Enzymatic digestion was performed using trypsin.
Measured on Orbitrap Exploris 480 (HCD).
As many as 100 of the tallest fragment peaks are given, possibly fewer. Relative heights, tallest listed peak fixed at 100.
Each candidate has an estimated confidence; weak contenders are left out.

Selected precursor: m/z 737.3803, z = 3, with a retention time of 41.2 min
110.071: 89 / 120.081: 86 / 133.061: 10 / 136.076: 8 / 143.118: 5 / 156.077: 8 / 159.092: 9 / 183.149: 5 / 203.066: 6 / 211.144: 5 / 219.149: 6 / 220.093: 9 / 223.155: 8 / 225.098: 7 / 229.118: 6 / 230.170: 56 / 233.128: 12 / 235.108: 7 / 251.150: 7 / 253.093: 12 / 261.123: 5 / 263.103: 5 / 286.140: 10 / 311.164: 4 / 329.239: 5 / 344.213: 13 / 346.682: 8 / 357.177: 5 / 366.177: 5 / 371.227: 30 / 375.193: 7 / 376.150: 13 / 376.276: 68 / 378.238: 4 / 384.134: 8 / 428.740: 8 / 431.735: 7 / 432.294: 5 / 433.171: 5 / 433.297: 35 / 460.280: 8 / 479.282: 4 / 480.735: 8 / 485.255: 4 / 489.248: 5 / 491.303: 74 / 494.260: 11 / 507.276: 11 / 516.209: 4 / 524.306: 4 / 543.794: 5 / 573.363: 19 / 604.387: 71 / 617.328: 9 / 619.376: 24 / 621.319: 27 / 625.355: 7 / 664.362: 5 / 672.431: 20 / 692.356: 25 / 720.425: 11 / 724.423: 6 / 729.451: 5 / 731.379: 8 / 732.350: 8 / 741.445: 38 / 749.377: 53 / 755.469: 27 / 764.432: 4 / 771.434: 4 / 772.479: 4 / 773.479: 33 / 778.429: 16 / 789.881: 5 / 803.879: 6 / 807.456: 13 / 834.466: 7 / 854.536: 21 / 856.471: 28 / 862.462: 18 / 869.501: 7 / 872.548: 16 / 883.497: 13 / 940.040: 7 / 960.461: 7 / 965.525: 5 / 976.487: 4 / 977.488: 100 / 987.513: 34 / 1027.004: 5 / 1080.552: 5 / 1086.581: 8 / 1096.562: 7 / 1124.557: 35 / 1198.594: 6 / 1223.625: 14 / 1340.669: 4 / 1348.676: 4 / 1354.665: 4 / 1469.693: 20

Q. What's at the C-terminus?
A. K = lysine.

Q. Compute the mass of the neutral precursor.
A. Neutral mass: 2209.119 Da; formula: (m/z − 1.00728) × 3.

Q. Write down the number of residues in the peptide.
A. 15 residues.

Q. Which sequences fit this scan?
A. (tmt)-NYNAGIDFVMDHLDK(tmt) - 0.99

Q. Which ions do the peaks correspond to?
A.
imm H 110.071
imm F 120.081
imm Y 136.076
internal HL-CO 223.155
internal DH-CO 225.098
internal ID 229.118
whole tag 230.170
internal DF-CO 235.108
internal HL 251.150
internal DH 253.093
internal DF 263.103
internal GID 286.140
b1 344.213
internal AGID 357.177
internal DHL 366.177
y4²⁺ 371.227
y1 376.276
internal MDH 384.134
y5²⁺ 428.740
a2 479.282
y6-H2O²⁺ 485.255
y2 491.303
y6²⁺ 494.260
b2 507.276
y7²⁺ 543.794
y3 604.387
y8²⁺ 617.328
b3 621.319
a4 664.362
b4 692.356
y4-NH3 724.423
y10²⁺ 731.379
b5-NH3 732.350
y4 741.445
b5 749.377
b12²⁺ 803.879
a6 834.466
y5 856.471
b6 862.462
b7-NH3 960.461
b7 977.488
y6 987.513
y7 1086.581
a8 1096.562
b8 1124.557
b9 1223.625
y9 1348.676
b10 1354.665
b11 1469.693

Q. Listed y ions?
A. y1, y2, y3, y4, y5, y6, y7, y8, y9 and y10.

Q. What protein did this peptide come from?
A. Proline dehydrogenase (EG352_04195, A0AAD0YTU3, Chryseobacterium indologenes), residues 273 to 287 (other genes whose proteins hold it: 1).